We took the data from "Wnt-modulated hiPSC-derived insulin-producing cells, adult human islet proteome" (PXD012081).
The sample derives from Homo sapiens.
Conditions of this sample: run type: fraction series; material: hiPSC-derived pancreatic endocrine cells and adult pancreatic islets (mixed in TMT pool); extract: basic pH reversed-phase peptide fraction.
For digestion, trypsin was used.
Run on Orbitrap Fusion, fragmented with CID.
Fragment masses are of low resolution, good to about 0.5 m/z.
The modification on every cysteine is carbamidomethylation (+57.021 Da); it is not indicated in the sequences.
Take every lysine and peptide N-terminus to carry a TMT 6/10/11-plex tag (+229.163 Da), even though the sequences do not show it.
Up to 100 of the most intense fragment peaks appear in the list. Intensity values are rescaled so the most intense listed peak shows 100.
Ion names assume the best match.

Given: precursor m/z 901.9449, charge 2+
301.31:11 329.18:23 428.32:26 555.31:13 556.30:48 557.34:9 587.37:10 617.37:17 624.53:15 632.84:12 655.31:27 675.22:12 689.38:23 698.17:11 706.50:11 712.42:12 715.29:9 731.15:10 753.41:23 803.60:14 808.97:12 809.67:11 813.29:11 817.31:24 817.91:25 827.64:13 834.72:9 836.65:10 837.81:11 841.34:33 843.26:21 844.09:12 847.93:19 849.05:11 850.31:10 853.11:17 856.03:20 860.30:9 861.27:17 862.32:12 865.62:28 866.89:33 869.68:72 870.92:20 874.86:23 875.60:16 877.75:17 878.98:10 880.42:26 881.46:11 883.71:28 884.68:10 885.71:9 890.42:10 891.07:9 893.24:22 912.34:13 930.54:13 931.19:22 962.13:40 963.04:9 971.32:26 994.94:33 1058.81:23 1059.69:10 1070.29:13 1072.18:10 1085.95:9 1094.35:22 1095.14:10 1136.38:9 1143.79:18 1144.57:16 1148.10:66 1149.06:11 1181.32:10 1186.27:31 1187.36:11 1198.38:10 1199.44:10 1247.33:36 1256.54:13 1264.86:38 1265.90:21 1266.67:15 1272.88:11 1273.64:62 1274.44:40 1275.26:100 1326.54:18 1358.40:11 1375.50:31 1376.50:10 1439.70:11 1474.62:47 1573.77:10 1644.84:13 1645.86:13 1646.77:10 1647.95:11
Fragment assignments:
y6 731.15
y7 +C 891.07
y8 +A 962.13
y10 +GE 1148.10
y11 +V 1247.33
y12 +Q 1375.50
y13 +V 1474.62
b1 +V 329.18
b2 +V 428.32
b3 +Q 556.30
b4 +V 655.31
b5 +G 712.42
b6 +E 841.34
b7 +A 912.34
b9 +CN 1186.27
y12-NH3 1358.40
a6 813.29
b3 M+1 557.34
y8 M+1 963.04
y10 M+1 1149.06
b9 M+1 1187.36
y12 M+1 1376.50
Sequences that fit:
#1 VVQVGEACNPNACR (near certain, 99%)
Molecular formula: C70[13C]4H124N23[15N]O24S2
Calculated mass: 1801.8766 Da
Precursor error: -0.8 ppm
Share of listed intensity explained: 27%
Source protein: Filamin-B (FLNB, O75369)
Taxon: Homo sapiens
Residues the ladder does not order: P10-R14